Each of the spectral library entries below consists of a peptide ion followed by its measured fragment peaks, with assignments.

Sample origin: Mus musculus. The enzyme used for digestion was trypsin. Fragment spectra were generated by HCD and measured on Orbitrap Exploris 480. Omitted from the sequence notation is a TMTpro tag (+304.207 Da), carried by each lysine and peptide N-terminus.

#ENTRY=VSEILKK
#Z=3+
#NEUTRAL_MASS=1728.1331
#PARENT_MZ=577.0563
m/z	rel. int.	Ion
120.082	84
175.120	68
177.646	39
178.168	53
226.612	54
230.172	437
232.179	169
233.183	186
233.189	49
292.187	43
305.216	245	tag ion
330.168	44	internal SEI
376.291	213	a1
388.292	134
404.286	460	b1
444.487	39
451.324	569	y1
491.319	132	b2
498.862	45	y3++
555.405	134	y4++
561.316	42
564.407	42
571.057	38	prec-H2O+++
592.367	95	a3
619.925	50	y5++
620.363	314	b3
639.923	98	b6++
663.442	263	y6++
712.978	185
721.501	43
723.491	87
727.507	43
728.511	87
729.509	97
733.449	261	b4
749.495	105
750.499	113
776.006	42
779.511	41
784.021	230
784.517	858
785.013	1000
787.019	653
787.521	799
801.019	63
836.577	96
840.590	50
841.595	73
842.592	74
846.533	270	b5
875.560	64
882.182	39
883.631	113	y2
891.404	42
949.667	45
951.669	44
996.714	107	y3
999.059	39
1096.717	40
1112.699	39
1117.706	53
1118.704	101
1125.719	44
1137.638	41
1138.723	40
1140.736	43
1164.748	63
1165.739	121
1169.754	91
1170.756	103
1177.710	40
1263.810	58
1265.807	72
1269.827	91
1325.873	90	y6
1336.847	56
1337.848	84
1342.861	64
1343.869	82
1344.870	105
1387.875	44
1389.880	84
1390.857	96
1392.866	85
1396.886	48
1402.901	46
1404.892	255
1406.885	372
1408.883	671
1410.882	494
1412.899	234
1414.904	314
1416.906	407
1418.917	556
1420.916	382
1435.879	41
1437.881	62
1438.881	69
1440.891	66
1444.908	49
P(correct): 90%
Alternative assignments: VSEIIKK (confidence 5%)

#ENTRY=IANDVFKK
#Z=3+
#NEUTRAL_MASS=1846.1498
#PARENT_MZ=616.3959
m/z	rel. int.	Ion
120.082	483	imm F
136.077	501
158.094	132
173.151	146
175.120	293
178.168	87
181.099	85
183.151	82
230.172	716
232.179	124
233.182	218
297.204	116
305.216	689	tag ion
376.164	137
376.256	83
376.291	84
388.290	384
390.306	378	a1
418.302	679	b1
451.324	1000	y1
459.238	91
469.255	91
489.250	126
489.341	125	b2
501.245	97
527.278	162
529.279	137
530.783	142
538.827	108
546.270	143
546.363	95
548.377	313
549.808	290
555.803	93
562.304	85
562.771	80
564.253	129
564.315	152
564.407	97
564.811	264
565.391	253	y4++
570.819	135
572.321	81
573.323	209
579.824	313
585.822	88
588.410	146
594.270	93
595.354	160
602.298	261
603.384	150	b3
645.429	103
663.478	94
707.937	113
715.383	99
715.443	214	y7++
718.411	522	b4
723.491	106
728.512	101
771.985	110
784.381	80
810.008	100
817.482	253	b5
835.517	94
838.020	85
843.028	176
843.523	374
844.022	793
845.528	485
846.531	735
875.574	92
883.631	117	y2
891.413	120
964.554	165	b6
968.637	108
972.645	87
974.654	102
975.651	130
1030.698	92	y3
1194.732	493
1240.728	84
1242.737	101
1268.754	79
1274.766	90
1275.757	166
1382.835	127
1429.882	80	y7
1461.886	123
1463.880	84
1508.882	104
1510.876	95
1520.917	121
1522.910	141
1524.906	265
1526.900	416
1530.921	197
1532.919	273
1534.919	420
1536.933	370
1537.936	405
P(correct): 99%

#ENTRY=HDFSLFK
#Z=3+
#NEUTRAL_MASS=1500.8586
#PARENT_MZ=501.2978
m/z	rel. int.	Ion
120.082	1000	imm F
136.077	70
136.833	18
141.034	18
149.046	44
156.078	75
157.110	21
158.094	22
159.093	22
161.093	25
167.057	34
169.029	19
173.130	83	internal SL-CO
175.088	19
175.120	111
187.109	30
189.125	22
201.125	26	internal SL
207.645	332
217.099	20	internal FS-H2O
221.086	20
221.642	370	b1++
226.610	28
230.172	140
233.183	47
235.110	88	internal FS
243.163	31
248.196	32
265.661	30
279.156	433	b2++
281.054	51
285.137	25
299.064	53
304.233	25
305.216	225	tag ion
321.213	20
329.688	35
330.190	53
338.693	118
339.195	169
352.691	71	b3++
353.193	81
362.238	18
372.899	26
382.711	30
383.213	42
385.254	18
387.202	138	b4-H2O++
387.704	189
388.205	257
388.290	116
388.567	19
390.306	61
396.207	47	b4++
396.708	97
406.740	23
414.282	107	a1
415.041	49
418.301	174
430.750	29
433.787	24
442.277	218	b1
451.324	517	y1
461.308	29
466.306	39
478.282	20
489.342	27
517.372	89
532.348	25
557.305	313	b2
564.410	23
565.413	23
598.393	281	y2
599.396	333
603.384	31
618.847	20
675.336	22
677.385	25
704.376	34	b3
705.379	52
711.479	26	y3
712.481	64
716.469	27
762.400	22
764.415	26
773.396	38	b4-H2O
774.402	68
791.408	38	b4
792.412	48
793.412	63
798.513	33	y4
799.514	41
823.400	21
825.502	20
842.531	49
846.540	25
847.542	30
848.546	105
1010.104	19
1117.469	20
P(correct): 98%

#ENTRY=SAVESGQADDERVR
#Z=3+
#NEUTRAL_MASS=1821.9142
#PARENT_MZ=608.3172
m/z	rel. int.	Ion
136.077	107
143.119	144
145.062	122	internal SG
155.083	66
158.094	116	y1-NH3
162.089	85
175.120	1000	y1
181.062	95
186.089	99	internal GQ
199.073	105
215.650	189	y3++
229.121	67	internal VE
230.172	92
269.127	67
271.166	65	y4-H2O++
271.668	71
273.122	146	internal SGQ
274.190	236	y2
280.172	736	y4++
286.154	91	internal ER
305.217	66	tag ion
337.685	407	y5++
388.897	143
392.249	197	b1
403.234	114
413.266	142	y3-NH3
430.292	150	y3
435.292	84	a2
441.265	82
445.279	84	b2-H2O
452.886	288
463.288	817	b2
477.213	239
480.260	123
499.303	104
523.761	105
530.346	116
534.362	120	a3
541.325	75	y4-H2O
542.309	275	y4-NH3
559.336	538	y4
562.357	653	b3
566.776	360	y10++
576.816	78
581.309	590
614.331	84
632.342	79
639.326	77
657.334	201	y5-NH3
674.363	272	y5
681.335	64
691.401	554	b4
716.853	140
760.372	169
761.886	66
772.364	223	y6-NH3
775.884	123
778.433	91	b5
789.390	102	y6
811.419	89
819.407	68
822.400	85
823.395	240
825.402	202
831.407	213
831.905	517
832.405	939
834.412	650
834.914	797
835.458	123	b6
836.459	131	b6 M+1
843.402	308	y7-NH3
847.406	67
849.411	70
860.429	76	y7
861.433	78	y7 M+1
972.468	83
1028.490	104	y9-NH3
1029.489	125	y9-NH3 M+1
1046.513	84
1072.510	106
1099.497	66
1114.531	74	y10-H2O
1115.524	239	y10-NH3
1116.522	248	y10-NH3 M+1
1132.543	66	y10
1133.548	125
1201.557	64
1202.558	125
1220.568	103
1226.558	102
1227.552	105
1243.582	68	y11-H2O
1244.567	179	y11-NH3
1245.564	315
1262.593	161
1264.608	69	b10
1265.614	134
1344.635	166
1415.676	101
P(correct): 99%

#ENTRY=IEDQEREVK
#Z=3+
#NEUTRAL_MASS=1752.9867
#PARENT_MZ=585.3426
m/z	rel. int.	Ion
120.082	45
122.072	37
136.077	35
175.120	113
184.171	167
202.109	101
230.172	249
232.179	33
233.182	54
251.116	36
269.127	48
284.188	215
302.199	39
305.217	159	tag ion
385.273	83
388.291	66
390.307	76	a1
409.760	33	y4-NH3++
418.275	100	y4++
418.302	195	b1
451.324	471	y1
485.291	67
498.741	41
538.293	42	b6++
538.317	37	y6-NH3++
546.825	440	y6++
547.350	136	b2
550.393	144	y2
572.275	78
588.817	61
602.815	56	b7++
604.339	92	y7++
620.848	130
638.352	41
661.354	167
661.428	43	y3-H2O
662.374	429	b3
668.860	47	y8++
679.439	97	y3
681.420	46
725.403	49
753.915	53
761.421	33
762.927	89
763.427	92
788.431	70
790.434	174	b4
791.436	198
796.444	88
796.943	280
797.440	428
798.944	481
799.446	717
799.948	1000
813.444	45
813.946	51
818.514	41	y4-NH3
920.502	32
932.506	67
935.515	89
936.518	102
937.521	149
938.524	193
1049.495	57
1052.550	47
1165.579	45
1166.581	47
1167.584	48
1180.590	31
1336.715	31	y8
1352.704	41
1361.698	42
1367.717	42
1368.721	81
1369.722	87
1370.726	96
1414.712	61
1415.705	70
1417.717	52
1421.733	79
1422.727	88
1423.736	100
1425.744	80
1426.744	156
1427.748	198
1429.744	132
1431.735	263
1433.736	299
1437.752	141
1439.753	362
1441.761	459
1443.771	601
1445.770	725
1457.741	43
1460.732	37
1462.736	63
1467.752	98
1469.757	95
1471.762	115
1474.766	117
P(correct): 99%